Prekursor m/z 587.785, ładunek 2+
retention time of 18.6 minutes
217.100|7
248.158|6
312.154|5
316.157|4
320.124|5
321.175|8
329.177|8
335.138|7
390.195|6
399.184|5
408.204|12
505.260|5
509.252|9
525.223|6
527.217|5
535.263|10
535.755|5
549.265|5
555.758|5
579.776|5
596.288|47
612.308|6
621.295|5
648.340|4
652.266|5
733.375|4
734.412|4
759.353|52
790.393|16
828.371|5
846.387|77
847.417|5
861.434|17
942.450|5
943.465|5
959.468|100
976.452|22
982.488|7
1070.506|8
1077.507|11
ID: SQLSYSTSSSK - confident
Mods: none; Bond coverage: 7 of 10; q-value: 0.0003; Source protein: Ankycorbin (RAI14, Q9P0K7); Protein positions: 902-912; Peptide ends: one end was not made by the enzyme; Residues whose order the peaks leave open: S1-Q2, S9-K11
Fragment annotation: 312.154: b3-NH3+; 321.175: y3+; 329.177: b3+; 390.195: y4-H2O+; 399.184: b4-NH3+; 408.204: y4+; 509.252: y5+; 535.263: y10-H2O++; 535.755: y10-NH3++; 596.288: y6+; 759.353: y7+; 828.371: y8-H2O+; 846.387: y8+; 942.450: y9-NH3+; 959.468: y9+; 1070.506: y10-NH3+

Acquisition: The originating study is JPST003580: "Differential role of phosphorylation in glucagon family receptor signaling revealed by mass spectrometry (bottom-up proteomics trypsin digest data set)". Organism of origin: Homo sapiens. Experimental condition: strain: FreeStyle 293-F; material: cells; treatment: vehicle (DMSO); time: 10 min. Enzyme used for proteolysis: trypsin.